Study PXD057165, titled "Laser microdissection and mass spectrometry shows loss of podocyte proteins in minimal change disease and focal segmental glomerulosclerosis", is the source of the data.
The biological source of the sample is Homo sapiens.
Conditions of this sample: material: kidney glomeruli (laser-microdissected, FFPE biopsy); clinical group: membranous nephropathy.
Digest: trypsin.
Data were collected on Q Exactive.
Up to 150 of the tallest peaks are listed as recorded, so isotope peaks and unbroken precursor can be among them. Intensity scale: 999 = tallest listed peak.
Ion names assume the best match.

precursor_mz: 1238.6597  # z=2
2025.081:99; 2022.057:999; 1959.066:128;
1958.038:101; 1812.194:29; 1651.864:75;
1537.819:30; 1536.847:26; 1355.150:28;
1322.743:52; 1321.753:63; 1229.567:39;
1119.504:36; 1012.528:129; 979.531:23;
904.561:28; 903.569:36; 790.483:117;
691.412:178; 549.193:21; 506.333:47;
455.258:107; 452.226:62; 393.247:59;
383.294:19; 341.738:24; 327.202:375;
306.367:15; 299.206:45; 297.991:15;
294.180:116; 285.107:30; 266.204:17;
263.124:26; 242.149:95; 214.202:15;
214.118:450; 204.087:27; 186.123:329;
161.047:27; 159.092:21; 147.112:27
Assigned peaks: 147.112 [y(1) +K] | 294.180 [y(2) +F] | 393.247 [y(3) +V] | 506.333 [y(4) +I] | 691.412 [y(6) +NA] | 790.483 [y(7) +V] | 903.569 [y(8) +L] | 1321.753 [y(12)] | 1536.847 [y(14) +SQ] | 1651.864 [y(15) +D] | 2022.057 [y(19)] | 214.118 [b(2) +NV] | 327.202 [b(3) +L] | 455.258 [b(4) +Q] | 186.123 [a(2)] | 299.206 [a(3)] | 242.149 [internal LQ]
Candidates: {"NVLQPSSVDSQTAM[Oxidation]VLVNAIVFK": "99%"}
Theoretical neutral mass: 2475.3043 Da
Error: +0.2 ppm
Matched intensity: 75%
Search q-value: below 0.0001
Measured neutral mass: 2475.305 Da